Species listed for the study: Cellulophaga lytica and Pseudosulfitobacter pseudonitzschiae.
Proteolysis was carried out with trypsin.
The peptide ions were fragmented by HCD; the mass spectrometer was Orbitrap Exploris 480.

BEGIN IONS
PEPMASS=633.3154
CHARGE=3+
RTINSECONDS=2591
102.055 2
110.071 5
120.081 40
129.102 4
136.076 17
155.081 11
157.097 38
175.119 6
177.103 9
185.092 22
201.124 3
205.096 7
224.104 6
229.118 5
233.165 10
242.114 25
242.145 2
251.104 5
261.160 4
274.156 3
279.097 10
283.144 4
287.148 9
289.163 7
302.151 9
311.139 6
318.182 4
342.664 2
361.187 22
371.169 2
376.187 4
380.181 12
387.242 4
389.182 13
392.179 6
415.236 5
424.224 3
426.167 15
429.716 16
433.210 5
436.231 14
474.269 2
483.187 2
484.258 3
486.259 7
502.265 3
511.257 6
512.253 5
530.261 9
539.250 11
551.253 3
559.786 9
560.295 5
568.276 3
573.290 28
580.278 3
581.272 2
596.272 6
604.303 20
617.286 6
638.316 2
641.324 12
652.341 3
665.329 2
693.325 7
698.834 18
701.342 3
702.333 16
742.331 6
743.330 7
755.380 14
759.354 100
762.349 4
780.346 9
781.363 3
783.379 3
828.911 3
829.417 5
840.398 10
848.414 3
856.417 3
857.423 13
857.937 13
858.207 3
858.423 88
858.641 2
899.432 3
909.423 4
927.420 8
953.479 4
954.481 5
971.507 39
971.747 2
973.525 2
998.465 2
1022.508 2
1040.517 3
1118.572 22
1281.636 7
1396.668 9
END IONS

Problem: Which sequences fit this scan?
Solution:
1. SPGFIDYFIVGEHFNR [99%]

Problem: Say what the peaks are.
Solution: 102.055 -> immonium E, 110.071 -> immonium H, 120.081 -> immonium F, 136.076 -> immonium Y, 155.081 -> int(PG), 157.097 -> a2, 175.119 -> y1, 177.103 -> int(GF-CO), 185.092 -> b2, 201.124 -> int(ID-CO), 205.096 -> int(GF), 224.104 -> b3-H2O, 229.118 -> int(ID), 233.165 -> int(FI-CO), 242.114 -> b3, 251.104 -> int(DY-CO), 261.160 -> int(FI), 279.097 -> int(DY), 283.144 -> int(YF-CO), 287.148 -> y4²⁺, 289.163 -> y2, 302.151 -> int(PGF), 311.139 -> int(YF), 318.182 -> int(GFI), 342.664 -> y5-H2O²⁺, 361.187 -> a4, 371.169 -> b4-H2O, 376.187 -> int(FID), 380.181 -> y6²⁺, 389.182 -> b4, 392.179 -> int(IDY), 415.236 -> int(PGFI), 424.224 -> int(YFI), 426.167 -> int(DYF), 429.716 -> y7²⁺, 433.210 -> int(GFID), 436.231 -> y3, 474.269 -> a5, 484.258 -> b5-H2O, 486.259 -> y8²⁺, 502.265 -> b5, 530.261 -> int(PGFID), 539.250 -> int(FIDY), 559.786 -> y9²⁺, 573.290 -> y4, 604.303 -> y15³⁺, 617.286 -> b6, 641.324 -> y10²⁺, 693.325 -> int(PGFIDY), 698.834 -> y11²⁺, 702.333 -> y5, 742.331 -> y6-NH3, 755.380 -> y12²⁺, 759.354 -> y6, 762.349 -> b7-H2O, 828.911 -> y13²⁺, 829.417 -> y13²⁺ isotope, 848.414 -> y14-H2O²⁺, 857.423 -> y14²⁺, 858.423 -> y7, 899.432 -> a8, 909.423 -> b8-H2O, 927.420 -> b8, 954.481 -> y8-NH3, 971.507 -> y8, 1022.508 -> b9-H2O, 1040.517 -> b9, 1118.572 -> y9, 1281.636 -> y10, 1396.668 -> y11